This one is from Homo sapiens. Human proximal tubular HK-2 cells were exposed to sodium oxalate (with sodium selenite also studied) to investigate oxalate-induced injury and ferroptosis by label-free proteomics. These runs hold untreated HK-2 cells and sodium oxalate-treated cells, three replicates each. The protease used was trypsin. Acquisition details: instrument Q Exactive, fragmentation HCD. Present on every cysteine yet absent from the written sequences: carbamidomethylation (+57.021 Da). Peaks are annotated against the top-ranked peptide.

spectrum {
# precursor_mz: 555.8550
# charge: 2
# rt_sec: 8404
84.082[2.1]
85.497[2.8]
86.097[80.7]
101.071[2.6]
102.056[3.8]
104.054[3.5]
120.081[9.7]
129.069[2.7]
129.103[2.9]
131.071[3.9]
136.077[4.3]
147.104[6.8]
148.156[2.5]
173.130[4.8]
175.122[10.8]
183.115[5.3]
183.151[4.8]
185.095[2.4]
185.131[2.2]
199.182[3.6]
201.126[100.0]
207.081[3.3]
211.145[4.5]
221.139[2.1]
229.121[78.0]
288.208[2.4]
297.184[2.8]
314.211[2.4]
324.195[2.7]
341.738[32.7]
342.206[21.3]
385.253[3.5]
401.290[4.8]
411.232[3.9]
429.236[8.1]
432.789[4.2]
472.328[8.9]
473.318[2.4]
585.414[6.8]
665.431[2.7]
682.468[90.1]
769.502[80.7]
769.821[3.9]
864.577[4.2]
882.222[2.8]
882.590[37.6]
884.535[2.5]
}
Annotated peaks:
| m/z | ion |
|---|---|
| 175.122 | y1 +R |
| 288.208 | y2 +L |
| 401.290 | y3 +L |
| 472.328 | y4 +A |
| 585.414 | y5 +L |
| 682.468 | y6 +P |
| 341.738 | y6(2+) |
| 769.502 | y7 +S |
| 385.253 | y7(2+) |
| 882.590 | y8 +L |
| 229.121 | b2 +DL |
| 342.206 | b3 +L |
| 429.236 | b4 +S |
| 864.577 | y8-H2O |
| 432.789 | y8-H2O(2+) |
| 324.195 | b3-H2O |
| 411.232 | b4-H2O |
| 201.126 | a2 |
| 314.211 | a3 |
| 183.151 | int. PL-CO |
| 185.095 | int. SP |
| 185.131 | int. LA |
| 211.145 | int. PL |
| 86.097 | immonium L/I |
Shortlist: {"DLLSPLALLR": "secure"}
Mass error: +13.1 ppm | Cleavages seen: 8 of 9 | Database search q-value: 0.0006 | From protein: Major facilitator superfamily domain-containing protein 10 (MFSD10, Q14728) | Protein positions: 244-253